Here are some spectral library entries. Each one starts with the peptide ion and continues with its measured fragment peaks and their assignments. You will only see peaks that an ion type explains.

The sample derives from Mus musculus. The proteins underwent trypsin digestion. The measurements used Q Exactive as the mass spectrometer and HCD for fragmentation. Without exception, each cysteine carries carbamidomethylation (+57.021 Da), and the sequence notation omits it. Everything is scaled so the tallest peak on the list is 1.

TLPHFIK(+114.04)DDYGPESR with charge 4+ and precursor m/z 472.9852
136.076|0.23 "Imm-Y"
155.081|0.02 "int. GP"
158.092|0.02 "y1-NH3"
175.119|0.10 "y1"
187.144|1.00 "a2"
197.128|0.02 "b2-H2O"
207.124|0.06 "int. PH-CO"
215.139|0.11 "b2"
235.119|0.35 "int. PH"
244.626|0.21 "y4(2+)"
262.150|0.20 "y2"
273.138|0.04 "y5(2+)"
285.135|0.03 "int. HF"
354.669|0.02 "y6(2+)"
358.173|0.02 "int. K(+114.04)D"
373.183|0.03 "y3-H2O"
382.187|0.09 "int. PHF"
391.194|0.12 "y3"
488.246|0.36 "y4"
495.273|0.06 "int. LPHF"
543.260|0.04 "b13(3+)"
545.268|0.50 "y5"
590.768|0.03 "y9(2+)"
708.331|0.17 "y6"
823.356|0.05 "y7"
852.435|0.02 "int. PHFIK(+114.04)D"
938.382|0.06 "y8"
1180.526|0.02 "y9"
ID confidence: 99%

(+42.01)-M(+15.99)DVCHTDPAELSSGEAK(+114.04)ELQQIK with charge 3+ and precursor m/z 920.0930
190.053|0.37 "b1"
260.197|0.24 "y2"
298.139|0.31 "int. PAE"
305.080|0.20 "b2"
370.245|0.09 "y3-H2O"
371.230|0.12 "y3-NH3"
372.187|0.08 "int. K(+114.04)E"
376.152|0.10 "a3"
388.255|0.15 "y3"
404.148|0.15 "b3"
498.304|0.08 "y4-H2O"
499.288|0.10 "y4-NH3"
500.794|0.15 "y7(2+)"
507.687|0.29 "b8(2+)"
514.171|0.07 "int. CHTD"
516.316|0.30 "y4"
536.309|0.17 "y8(2+)"
543.204|0.12 "b9(2+)"
591.827|0.08 "y9-H2O(2+)"
607.727|0.21 "b10(2+)"
629.408|0.31 "y5"
664.265|0.07 "b11(2+)"
672.862|0.12 "y11(2+)"
701.239|0.11 "b5"
716.382|0.14 "y12(2+)"
758.440|0.53 "y6"
802.281|0.12 "b6"
853.309|0.18 "b7-CH4SO"
898.760|0.14 "parent-CH4SO(3+)"
914.083|0.08 "parent-H2O(3+)"
917.311|1.00 "b7"
1000.577|0.38 "y7"
1029.517|0.06 "y18(2+)"
1071.614|0.42 "y8"
1085.395|0.49 "b9"
1098.050|0.08 "y19(2+)"
1150.448|0.20 "b10-CH4SO"
1178.048|0.07 "y20(2+)"
1200.653|0.16 "y9"
1214.443|0.97 "b10"
1257.677|0.42 "y10"
1327.512|0.29 "b11"
1344.715|0.37 "y11"
1396.545|0.07 "b12-H2O"
1431.747|0.44 "y12"
1544.831|0.11 "y13"
1687.652|0.13 "b15"
1758.690|0.08 "b16"
ID confidence: 99%

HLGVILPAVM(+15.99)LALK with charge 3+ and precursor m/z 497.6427
110.071|0.26 "Imm-H"
129.102|0.16 "y1-H2O"
130.086|0.08 "y1-NH3"
141.102|0.16 "int. PA-CO"
147.113|0.15 "y1"
169.096|0.17 "int. PA"
185.127|0.02 "int. LA"
199.181|0.05 "int. IL-CO"
223.155|0.09 "a2"
227.175|0.02 "int. IL"
251.150|0.32 "b2"
260.196|0.05 "y2"
261.127|0.03 "int. M(+15.99)L"
268.165|0.06 "int. PAV"
270.181|0.06 "int. LGV"
290.161|0.03 "b3-H2O"
308.171|0.09 "b3"
317.208|0.02 "b6(2+)"
331.233|0.03 "y3"
379.245|0.14 "a4"
397.761|0.16 "y8-CH4SO(2+)"
407.240|0.59 "b4"
415.199|0.08 "int. PAVM(+15.99)"
429.759|0.55 "y8(2+)"
431.231|0.03 "int. AVM(+15.99)L"
444.315|0.06 "y4"
492.331|0.18 "a5"
520.324|1.00 "b5"
527.354|0.06 "y5-CH4SO"
528.283|0.07 "int. PAVM(+15.99)L"
591.350|0.05 "y5"
599.326|0.12 "int. PAVM(+15.99)LA"
605.413|0.08 "a6"
626.423|0.09 "y6-CH4SO"
633.407|0.31 "b6"
690.422|0.18 "y6"
697.460|0.12 "y7-CH4SO"
761.458|0.20 "y7"
794.513|0.38 "y8-CH4SO"
858.510|0.49 "y8"
ID confidence: 99%

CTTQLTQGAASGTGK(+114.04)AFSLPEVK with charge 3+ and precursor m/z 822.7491
227.102|0.12 "int. PE"
230.114|0.22 "int. TQ"
234.091|0.32 "a2"
244.074|0.09 "b2-H2O"
246.181|0.27 "y2"
262.086|0.39 "b2"
325.186|0.04 "int. TQL-H2O"
326.172|0.12 "int. PEV"
343.197|0.11 "int. TQL"
345.123|0.26 "b3-H2O"
363.135|0.11 "b3"
444.245|0.04 "int. TTQL"
472.277|1.00 "y4"
473.181|0.11 "b4-H2O"
491.194|0.17 "b4"
576.280|0.04 "a5"
585.360|0.17 "y5"
595.335|0.05 "y10(2+)"
604.272|0.14 "b5"
672.391|0.31 "y6"
674.369|0.08 "y12(2+)"
687.324|0.07 "b6-H2O"
717.879|0.04 "y13(2+)"
753.401|0.14 "y14(2+)"
802.431|0.08 "y7-NH3"
815.385|0.04 "b7-H2O"
817.426|0.17 "y16(2+)"
819.461|0.30 "y7"
872.450|0.04 "y17-H2O(2+)"
872.947|0.15 "y17-NH3(2+)"
881.458|0.04 "y17(2+)"
890.504|0.43 "y8"
922.979|0.05 "y18-H2O(2+)"
923.471|0.08 "y18-NH3(2+)"
931.986|0.23 "y18(2+)"
979.516|0.05 "y19-H2O(2+)"
988.530|0.16 "y19(2+)"
1043.543|0.07 "y20-H2O(2+)"
1103.079|0.08 "y21(2+)"
1132.629|0.04 "y9"
1189.652|0.26 "y10"
1290.698|0.08 "y11"
1347.729|0.20 "y12"
1434.751|0.23 "y13"
1505.808|0.16 "y14"
1633.857|0.11 "y16"
ID confidence: 99%

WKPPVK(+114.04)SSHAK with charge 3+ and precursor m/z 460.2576
110.072|0.09 "Imm-H"
129.102|0.55 "y1-H2O"
130.086|0.06 "y1-NH3"
147.113|0.10 "y1"
159.092|0.29 "Imm-W"
169.134|0.02 "int. PV-CO"
197.128|0.03 "int. PV"
218.150|0.08 "y2"
294.181|0.02 "int. PPV"
298.154|0.26 "b2-NH3"
355.208|0.02 "y3"
355.534|0.02 "y9(3+)"
424.229|0.02 "y4-H2O"
442.245|0.02 "y4"
484.268|0.18 "y8(2+)"
491.267|0.02 "b4-H2O"
523.787|0.07 "y9-H2O(2+)"
529.269|0.11 "y5"
532.796|1.00 "y9(2+)"
596.845|0.10 "y10(2+)"
771.412|0.06 "y6"
870.476|0.03 "y7"
967.534|0.09 "y8"
ID confidence: 99%